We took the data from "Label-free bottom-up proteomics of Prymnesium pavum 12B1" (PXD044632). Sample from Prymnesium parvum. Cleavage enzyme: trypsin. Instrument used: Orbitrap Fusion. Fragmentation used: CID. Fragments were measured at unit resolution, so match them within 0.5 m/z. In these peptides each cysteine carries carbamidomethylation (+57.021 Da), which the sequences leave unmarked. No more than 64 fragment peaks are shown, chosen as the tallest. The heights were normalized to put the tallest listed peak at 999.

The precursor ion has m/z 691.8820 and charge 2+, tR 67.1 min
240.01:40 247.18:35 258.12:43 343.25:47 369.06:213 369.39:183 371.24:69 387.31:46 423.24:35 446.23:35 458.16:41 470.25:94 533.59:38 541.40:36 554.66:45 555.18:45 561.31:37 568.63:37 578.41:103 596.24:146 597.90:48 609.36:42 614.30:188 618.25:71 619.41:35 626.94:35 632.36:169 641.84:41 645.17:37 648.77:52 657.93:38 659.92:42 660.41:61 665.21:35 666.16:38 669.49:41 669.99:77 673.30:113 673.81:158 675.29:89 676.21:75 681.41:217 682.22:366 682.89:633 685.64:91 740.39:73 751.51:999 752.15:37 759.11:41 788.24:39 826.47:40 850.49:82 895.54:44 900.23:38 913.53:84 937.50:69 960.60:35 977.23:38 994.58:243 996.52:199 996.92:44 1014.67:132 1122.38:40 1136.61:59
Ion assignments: b3-H2O = 258.12, y3 = 369.06, b4-H2O = 371.24, b5 = 446.23, y4 = 470.25, y5 = 541.40, y12²⁺ = 597.90, b7-H2O = 614.30, b7 = 632.36, parent-H2O²⁺ = 682.89, y7 = 751.51, y8 = 850.49, b10-H2O = 895.54, b10 = 913.53, y9 = 937.50, y10 = 994.58, b11-H2O = 996.52, b11 = 1014.67
Likeliest peptide: STSIGSVPLATPPR
Confidence: 99%
Other candidates: n/a
Elemental formula: C60H103N17O20 | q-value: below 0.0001 | From protein: PH domain-containing protein (AB1Y20_006535, A0AB34J0X0) | Protein's organism: Prymnesium parvum | Residues whose order the peaks leave open: S1-T2, S3-I4, P8-L9, P12-R14